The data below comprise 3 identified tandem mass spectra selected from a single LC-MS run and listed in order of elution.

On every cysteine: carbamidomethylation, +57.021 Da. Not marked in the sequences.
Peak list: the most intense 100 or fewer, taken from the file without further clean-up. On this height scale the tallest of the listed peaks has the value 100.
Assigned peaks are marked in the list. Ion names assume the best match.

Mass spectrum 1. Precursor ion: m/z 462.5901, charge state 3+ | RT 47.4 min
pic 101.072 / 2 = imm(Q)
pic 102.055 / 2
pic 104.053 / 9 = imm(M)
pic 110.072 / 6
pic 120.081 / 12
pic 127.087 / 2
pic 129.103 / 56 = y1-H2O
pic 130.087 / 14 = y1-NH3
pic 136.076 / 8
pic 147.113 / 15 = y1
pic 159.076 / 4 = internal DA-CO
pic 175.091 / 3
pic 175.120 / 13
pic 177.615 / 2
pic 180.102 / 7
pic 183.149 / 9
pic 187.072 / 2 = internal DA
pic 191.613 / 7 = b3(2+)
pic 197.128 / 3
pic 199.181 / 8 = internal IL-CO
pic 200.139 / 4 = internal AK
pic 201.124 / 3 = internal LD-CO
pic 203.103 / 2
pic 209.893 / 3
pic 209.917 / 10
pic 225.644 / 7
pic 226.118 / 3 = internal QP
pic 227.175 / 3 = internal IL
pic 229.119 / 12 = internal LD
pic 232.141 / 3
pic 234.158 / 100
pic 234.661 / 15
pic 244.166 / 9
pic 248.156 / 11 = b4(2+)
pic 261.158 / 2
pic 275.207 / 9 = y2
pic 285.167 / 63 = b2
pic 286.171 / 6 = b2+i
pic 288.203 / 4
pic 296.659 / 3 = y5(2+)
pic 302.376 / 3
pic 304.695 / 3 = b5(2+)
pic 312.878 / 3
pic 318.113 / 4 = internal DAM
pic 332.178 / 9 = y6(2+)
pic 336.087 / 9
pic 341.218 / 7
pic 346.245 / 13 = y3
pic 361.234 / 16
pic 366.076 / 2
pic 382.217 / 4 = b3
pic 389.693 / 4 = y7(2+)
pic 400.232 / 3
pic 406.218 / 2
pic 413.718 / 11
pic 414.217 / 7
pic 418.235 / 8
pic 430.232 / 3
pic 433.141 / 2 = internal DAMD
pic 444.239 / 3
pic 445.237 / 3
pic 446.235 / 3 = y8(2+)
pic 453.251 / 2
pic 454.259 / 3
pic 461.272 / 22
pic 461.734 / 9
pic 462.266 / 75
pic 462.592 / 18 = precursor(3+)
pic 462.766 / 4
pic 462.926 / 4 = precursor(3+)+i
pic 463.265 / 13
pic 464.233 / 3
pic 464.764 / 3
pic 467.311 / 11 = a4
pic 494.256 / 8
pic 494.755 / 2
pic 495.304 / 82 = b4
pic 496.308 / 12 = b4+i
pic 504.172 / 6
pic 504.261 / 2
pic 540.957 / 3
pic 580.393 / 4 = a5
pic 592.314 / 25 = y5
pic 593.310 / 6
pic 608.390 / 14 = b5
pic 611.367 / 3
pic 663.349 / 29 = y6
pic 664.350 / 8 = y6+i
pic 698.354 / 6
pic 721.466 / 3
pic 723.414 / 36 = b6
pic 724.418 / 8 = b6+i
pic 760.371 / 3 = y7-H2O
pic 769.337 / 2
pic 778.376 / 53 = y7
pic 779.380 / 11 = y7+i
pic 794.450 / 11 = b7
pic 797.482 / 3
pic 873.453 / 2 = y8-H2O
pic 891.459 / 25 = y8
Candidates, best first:
  RQPILDAMDAKK 0.99
Modified residues: none
Mass error: -0.9 ppm
Explained intensity: 57%
Species: Homo sapiens
Residues whose order the peaks leave open: R1-Q2, M8-D9

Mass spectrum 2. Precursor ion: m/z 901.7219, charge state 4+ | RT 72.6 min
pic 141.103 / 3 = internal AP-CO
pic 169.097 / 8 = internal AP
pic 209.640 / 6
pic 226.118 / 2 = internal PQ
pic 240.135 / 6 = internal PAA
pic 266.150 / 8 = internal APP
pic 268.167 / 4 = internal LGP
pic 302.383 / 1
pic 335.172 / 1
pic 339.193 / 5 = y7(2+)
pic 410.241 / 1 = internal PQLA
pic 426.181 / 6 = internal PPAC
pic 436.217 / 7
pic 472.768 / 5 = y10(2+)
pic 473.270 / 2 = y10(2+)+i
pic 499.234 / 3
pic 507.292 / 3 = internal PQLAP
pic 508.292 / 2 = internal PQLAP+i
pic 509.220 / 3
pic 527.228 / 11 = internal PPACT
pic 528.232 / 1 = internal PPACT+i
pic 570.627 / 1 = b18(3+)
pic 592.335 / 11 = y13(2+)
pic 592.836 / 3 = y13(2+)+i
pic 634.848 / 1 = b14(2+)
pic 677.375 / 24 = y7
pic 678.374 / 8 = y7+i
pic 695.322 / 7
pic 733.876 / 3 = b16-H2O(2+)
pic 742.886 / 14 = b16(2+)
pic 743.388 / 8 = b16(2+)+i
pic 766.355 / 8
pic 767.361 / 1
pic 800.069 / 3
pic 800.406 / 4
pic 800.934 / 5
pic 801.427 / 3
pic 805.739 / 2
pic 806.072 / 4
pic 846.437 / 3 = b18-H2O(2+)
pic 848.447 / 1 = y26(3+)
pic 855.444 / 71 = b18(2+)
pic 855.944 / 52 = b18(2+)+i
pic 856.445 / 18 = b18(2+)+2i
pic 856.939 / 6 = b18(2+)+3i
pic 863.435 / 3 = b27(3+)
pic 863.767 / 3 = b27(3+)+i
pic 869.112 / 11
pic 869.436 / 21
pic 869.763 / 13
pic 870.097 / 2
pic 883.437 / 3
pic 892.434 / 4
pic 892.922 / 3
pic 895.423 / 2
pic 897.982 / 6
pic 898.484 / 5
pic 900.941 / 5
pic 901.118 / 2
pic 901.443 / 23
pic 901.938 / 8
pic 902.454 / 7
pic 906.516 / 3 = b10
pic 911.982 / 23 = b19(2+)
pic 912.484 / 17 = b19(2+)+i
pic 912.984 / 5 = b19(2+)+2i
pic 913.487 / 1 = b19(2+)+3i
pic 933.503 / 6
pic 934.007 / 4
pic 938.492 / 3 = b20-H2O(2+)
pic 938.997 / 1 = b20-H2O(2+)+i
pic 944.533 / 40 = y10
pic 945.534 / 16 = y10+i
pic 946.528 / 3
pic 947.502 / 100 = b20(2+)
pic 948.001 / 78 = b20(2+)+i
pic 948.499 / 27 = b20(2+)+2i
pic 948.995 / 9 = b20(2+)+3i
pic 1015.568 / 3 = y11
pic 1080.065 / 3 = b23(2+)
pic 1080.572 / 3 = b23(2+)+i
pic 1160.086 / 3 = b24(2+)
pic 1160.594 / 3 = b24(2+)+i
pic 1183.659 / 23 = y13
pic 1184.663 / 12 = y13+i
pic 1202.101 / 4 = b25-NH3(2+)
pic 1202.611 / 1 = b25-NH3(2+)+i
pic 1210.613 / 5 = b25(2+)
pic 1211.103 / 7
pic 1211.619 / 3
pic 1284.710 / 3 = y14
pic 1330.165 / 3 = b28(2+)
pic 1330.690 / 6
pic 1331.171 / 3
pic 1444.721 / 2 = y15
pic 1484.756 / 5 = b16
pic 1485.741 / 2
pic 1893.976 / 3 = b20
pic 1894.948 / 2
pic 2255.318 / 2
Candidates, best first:
  ARGAPSPGVLGPHASEPQLAPPACTPAAPAVPGPPGPR as its M+1 isotope 0.90
Modified residues: only the fixed ones
Explained intensity: 77%
Species: Homo sapiens
Residues whose order the peaks leave open: A1-L10, G11-P12, H13-A14, S15-E16, P17-Q18, P21-A23, P26-A27, P29-V31, P32-R38

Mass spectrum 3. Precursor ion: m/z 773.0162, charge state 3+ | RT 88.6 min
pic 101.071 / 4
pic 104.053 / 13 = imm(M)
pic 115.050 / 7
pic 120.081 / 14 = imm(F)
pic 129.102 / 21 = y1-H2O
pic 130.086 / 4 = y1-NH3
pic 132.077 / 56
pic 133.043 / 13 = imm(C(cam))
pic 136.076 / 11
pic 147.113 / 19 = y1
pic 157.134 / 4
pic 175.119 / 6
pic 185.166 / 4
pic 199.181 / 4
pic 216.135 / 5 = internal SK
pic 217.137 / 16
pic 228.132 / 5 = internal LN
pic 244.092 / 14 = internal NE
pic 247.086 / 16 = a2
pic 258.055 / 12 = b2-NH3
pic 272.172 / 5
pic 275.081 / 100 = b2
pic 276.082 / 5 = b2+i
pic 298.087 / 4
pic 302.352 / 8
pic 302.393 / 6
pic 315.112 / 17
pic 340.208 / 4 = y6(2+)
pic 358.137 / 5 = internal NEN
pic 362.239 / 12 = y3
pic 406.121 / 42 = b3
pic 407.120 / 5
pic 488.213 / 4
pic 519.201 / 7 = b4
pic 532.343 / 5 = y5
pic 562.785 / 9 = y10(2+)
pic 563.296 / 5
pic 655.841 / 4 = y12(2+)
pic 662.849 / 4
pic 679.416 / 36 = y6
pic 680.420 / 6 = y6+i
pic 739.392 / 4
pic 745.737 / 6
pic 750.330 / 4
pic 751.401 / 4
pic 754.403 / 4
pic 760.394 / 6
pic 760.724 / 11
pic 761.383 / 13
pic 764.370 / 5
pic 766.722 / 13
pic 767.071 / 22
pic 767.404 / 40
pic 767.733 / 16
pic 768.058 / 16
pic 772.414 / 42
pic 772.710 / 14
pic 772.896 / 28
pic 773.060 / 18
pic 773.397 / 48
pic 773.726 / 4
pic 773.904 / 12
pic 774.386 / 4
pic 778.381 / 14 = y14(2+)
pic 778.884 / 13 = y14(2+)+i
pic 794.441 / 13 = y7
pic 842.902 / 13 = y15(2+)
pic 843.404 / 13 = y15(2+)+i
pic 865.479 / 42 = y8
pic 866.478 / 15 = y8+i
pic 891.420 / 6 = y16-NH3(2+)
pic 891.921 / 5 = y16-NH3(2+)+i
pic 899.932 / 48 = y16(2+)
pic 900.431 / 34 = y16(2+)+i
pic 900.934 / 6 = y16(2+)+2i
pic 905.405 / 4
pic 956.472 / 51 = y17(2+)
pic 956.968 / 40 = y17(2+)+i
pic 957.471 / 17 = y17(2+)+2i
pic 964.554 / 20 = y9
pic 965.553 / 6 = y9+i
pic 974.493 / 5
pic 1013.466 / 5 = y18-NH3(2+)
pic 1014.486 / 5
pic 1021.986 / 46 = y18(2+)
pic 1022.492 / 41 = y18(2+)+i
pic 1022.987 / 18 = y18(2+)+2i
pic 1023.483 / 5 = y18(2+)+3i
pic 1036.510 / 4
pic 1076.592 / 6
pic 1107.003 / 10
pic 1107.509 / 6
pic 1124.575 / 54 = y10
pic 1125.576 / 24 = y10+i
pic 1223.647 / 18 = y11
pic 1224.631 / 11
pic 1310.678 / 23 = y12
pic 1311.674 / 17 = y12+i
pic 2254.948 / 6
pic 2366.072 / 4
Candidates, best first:
  NCMLNENMSVCVADFGLSKK 0.99
Modified residues: only the fixed ones
Mass error: -4.4 ppm
Explained intensity: 63%
Species: Homo sapiens
Residues whose order the peaks leave open: N1-C2, N7-M8, G16-L17, S18-K19

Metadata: The sample material stems from Homo sapiens. The sample: material: cultured breast cancer cells. Peptides were generated by digestion with trypsin. MS/MS fragmentation: HCD.